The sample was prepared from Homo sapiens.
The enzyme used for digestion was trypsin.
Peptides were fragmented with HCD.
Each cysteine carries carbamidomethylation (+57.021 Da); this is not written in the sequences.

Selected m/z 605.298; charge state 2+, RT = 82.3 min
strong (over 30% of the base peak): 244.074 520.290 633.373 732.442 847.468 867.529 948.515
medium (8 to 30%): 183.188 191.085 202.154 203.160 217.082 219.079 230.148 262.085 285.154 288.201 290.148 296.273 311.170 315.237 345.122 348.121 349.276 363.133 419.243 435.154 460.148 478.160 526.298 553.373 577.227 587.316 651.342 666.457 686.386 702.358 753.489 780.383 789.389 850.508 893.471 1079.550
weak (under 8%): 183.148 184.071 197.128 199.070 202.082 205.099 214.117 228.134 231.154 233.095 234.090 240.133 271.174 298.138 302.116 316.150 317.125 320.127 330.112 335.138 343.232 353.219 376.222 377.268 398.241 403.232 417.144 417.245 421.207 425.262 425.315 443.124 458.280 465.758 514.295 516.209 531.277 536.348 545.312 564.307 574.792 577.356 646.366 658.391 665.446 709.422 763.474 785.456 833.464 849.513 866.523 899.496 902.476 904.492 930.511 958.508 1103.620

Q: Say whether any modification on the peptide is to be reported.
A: Yes, it bears carbamylation on the N-terminus.

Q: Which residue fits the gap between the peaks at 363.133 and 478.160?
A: The spacing of 115.027 matches aspartate (D), whose residue mass is 115.027.

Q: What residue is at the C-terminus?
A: R, that is, arginine.

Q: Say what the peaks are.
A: y2 = 288.201 | y3 = 419.243 | y4 = 520.290 | y5 = 633.373 | y6 = 732.442 | y7 = 847.468 | y8 = 948.515 | y9 = 1079.550 | b2 = 262.085 | b3 = 363.133 | b4 = 478.160 | b5 = 577.227 | y2-NH3 = 271.174 | y8-H2O = 930.511 | y8-H2O^2 = 465.758 | y9-H2O^2 = 531.277 | b2-H2O = 244.074 | b3-H2O = 345.122 | b4-H2O = 460.148 | a2 = 234.090 | a3 = 335.138 | internal TD-H2O = 199.070 | internal MT-CO = 205.099 | internal TD = 217.082 | internal MT = 233.095 | internal TDV-H2O = 298.138 | internal TDV = 316.150 | internal MTD-H2O = 330.112 | internal MTD = 348.121

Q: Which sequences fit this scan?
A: {"(carb)-SMTDVLTMLR": "confident, 99%"}

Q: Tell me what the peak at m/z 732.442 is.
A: The ion observed at m/z 732.442 is y6. It represents the last 6 residues (VLTMLR), charge 1+.

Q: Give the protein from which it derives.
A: Sickle tail protein homolog (KIAA1217, Q5T5P2), residues 809 to 818.

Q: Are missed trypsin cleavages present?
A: Zero missed sites.